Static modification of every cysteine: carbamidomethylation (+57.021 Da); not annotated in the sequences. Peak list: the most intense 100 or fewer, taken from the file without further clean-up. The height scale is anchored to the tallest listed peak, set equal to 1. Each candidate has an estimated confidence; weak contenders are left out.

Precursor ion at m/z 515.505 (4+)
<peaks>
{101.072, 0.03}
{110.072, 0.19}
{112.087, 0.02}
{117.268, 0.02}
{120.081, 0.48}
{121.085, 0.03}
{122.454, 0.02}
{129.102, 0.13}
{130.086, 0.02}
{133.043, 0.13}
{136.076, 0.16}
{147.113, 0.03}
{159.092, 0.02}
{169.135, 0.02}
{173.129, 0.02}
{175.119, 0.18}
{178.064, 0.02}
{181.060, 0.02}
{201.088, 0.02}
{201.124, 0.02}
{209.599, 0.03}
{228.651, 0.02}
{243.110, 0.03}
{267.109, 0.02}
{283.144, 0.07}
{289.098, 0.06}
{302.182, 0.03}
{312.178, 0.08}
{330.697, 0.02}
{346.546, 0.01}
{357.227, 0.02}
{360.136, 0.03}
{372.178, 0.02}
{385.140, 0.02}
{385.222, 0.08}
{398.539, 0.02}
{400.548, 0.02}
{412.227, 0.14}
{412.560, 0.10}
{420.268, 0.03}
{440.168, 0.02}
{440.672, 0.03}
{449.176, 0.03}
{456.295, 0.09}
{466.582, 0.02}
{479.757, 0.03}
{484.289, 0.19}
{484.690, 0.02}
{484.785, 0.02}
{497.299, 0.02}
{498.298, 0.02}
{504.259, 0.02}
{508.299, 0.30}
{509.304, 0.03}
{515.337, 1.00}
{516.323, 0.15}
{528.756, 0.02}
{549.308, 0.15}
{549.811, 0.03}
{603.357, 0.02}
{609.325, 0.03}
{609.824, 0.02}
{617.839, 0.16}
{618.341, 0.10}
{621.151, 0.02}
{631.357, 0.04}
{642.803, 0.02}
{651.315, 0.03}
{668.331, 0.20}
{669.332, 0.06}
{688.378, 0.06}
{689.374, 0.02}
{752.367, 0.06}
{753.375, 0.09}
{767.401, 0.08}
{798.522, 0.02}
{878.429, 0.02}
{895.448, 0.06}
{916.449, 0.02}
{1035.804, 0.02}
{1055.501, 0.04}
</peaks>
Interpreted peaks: 101.072 is imm Q, 110.072 is imm H, 112.087 is imm R-NH3, 120.081 is b2-NH3++, 133.043 is imm C(cam), 175.119 is y1+, 289.098 is internal CQ, 312.178 is y2+, 357.227 is a3+, 360.136 is internal ACQ, 385.222 is b3+, 456.295 is a4+, 484.289 is b4+, 508.299 is y4+, 509.304 is y4+ iso1, 631.357 is b5+, 642.803 is y11++, 668.331 is y5+, 669.332 is y5+ iso1, 688.378 is b6+, 767.401 is y6+, 878.429 is y7-NH3+, 895.448 is y7+, 916.449 is b9-NH3+
Best hit: VREVFGSGTACQVCPVHR
Chance of being right: 99%
Other contenders: -
Modified residues: only the fixed ones; Elemental formula: C86H139N29O26S2; Share of listed intensity explained: 43%; Cleavages seen: 11 of 17; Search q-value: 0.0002; Stretches of unproven order: V1-E3, G8-C11, P15-V16

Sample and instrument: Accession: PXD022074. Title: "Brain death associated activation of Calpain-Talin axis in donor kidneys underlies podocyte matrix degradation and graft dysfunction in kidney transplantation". The sample comes from Homo sapiens. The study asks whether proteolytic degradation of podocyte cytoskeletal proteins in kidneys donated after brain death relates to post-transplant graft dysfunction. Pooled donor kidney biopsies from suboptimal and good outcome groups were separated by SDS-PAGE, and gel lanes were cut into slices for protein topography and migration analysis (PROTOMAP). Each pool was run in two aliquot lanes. Recorded for this sample: run type: fraction series; material: kidney cortex biopsy, pooled; fraction: gel slice 16. For digestion, trypsin was used. Acquisition was done on Q Exactive HF.